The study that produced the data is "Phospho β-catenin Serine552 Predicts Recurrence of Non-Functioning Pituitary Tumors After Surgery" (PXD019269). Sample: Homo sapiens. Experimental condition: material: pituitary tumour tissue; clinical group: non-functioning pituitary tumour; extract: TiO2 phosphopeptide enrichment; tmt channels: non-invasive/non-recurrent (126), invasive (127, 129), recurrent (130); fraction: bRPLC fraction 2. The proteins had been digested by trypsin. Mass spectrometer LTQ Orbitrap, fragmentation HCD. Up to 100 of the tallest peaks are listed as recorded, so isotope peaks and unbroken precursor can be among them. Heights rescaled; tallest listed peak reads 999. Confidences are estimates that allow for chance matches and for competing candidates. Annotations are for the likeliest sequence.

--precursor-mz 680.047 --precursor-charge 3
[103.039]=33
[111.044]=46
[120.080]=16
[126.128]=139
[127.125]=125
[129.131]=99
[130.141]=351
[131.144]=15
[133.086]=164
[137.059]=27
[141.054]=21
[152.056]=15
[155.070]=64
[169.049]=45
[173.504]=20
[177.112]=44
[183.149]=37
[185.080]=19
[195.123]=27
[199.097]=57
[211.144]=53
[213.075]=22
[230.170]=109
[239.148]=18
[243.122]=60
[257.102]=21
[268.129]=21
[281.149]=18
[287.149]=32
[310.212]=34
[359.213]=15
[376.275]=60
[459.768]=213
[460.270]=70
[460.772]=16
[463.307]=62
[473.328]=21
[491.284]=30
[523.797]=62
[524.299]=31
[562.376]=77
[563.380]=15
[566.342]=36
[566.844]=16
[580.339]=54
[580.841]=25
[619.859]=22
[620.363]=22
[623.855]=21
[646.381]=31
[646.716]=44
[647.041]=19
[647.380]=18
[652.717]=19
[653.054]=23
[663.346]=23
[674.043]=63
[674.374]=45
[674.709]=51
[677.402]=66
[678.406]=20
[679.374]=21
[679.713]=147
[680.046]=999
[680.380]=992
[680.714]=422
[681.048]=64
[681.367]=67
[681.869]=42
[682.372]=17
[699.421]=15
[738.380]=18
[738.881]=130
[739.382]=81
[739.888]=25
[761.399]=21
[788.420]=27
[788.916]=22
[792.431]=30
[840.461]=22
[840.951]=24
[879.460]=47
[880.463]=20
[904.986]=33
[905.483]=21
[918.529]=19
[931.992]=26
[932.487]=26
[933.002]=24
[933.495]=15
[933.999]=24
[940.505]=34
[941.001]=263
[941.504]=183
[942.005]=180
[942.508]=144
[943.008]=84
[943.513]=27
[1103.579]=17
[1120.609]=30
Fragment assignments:
ion	m/z
y1 +K(tmt)	376.275
y2 +S	463.307
y3 +V	562.376
y4 +D	677.402
y5 +D	792.431
y6 +S	879.460
y8 +QL	1120.609
y11²⁺ +SK(tmt)D	840.461
b1 +(tmt)-E	359.213
b4 +SK(tmt)D	918.529
b4²⁺	459.768
b5²⁺ +Q	523.797
b6²⁺ +L	580.339
b7²⁺ +S	623.855
b9²⁺ +DD	738.881
b10²⁺ +V	788.420
y8-NH3	1103.579
precursor-H2O³⁺	674.043
precursor³⁺	680.046
tag ion	230.170
tag reporter	126.128
tag reporter	127.125
tag reporter	129.131
tag reporter	130.141
tag reporter	131.144
b4²⁺ 13C	460.270
b4²⁺ 13C2	460.772
b5²⁺ 13C	524.299
y3 13C	563.380
b6²⁺ 13C	580.841
precursor-H2O³⁺ 13C	674.374
precursor-H2O³⁺ 13C2	674.709
y4 13C	678.406
precursor³⁺ 13C	680.380
precursor³⁺ 13C2	680.714
precursor³⁺ 13C3	681.048
b9²⁺ 13C	739.382
b9²⁺ 13C2	739.888
b10²⁺ 13C	788.916
y6 13C	880.463
Matches:
#1 (tmt)-ESK(tmt)DQLSDDVSK(tmt) | confident
Modified residues: a TMT 6/10/11-plex tag on the N-terminus, a TMT 6/10/11-plex tag on K3 and a TMT 6/10/11-plex tag on K12
Calculated monoisotopic mass: 2037.1198 Da
Explained intensity: 64%
Taxon: Homo sapiens
Neutral mass: 2037.119 Da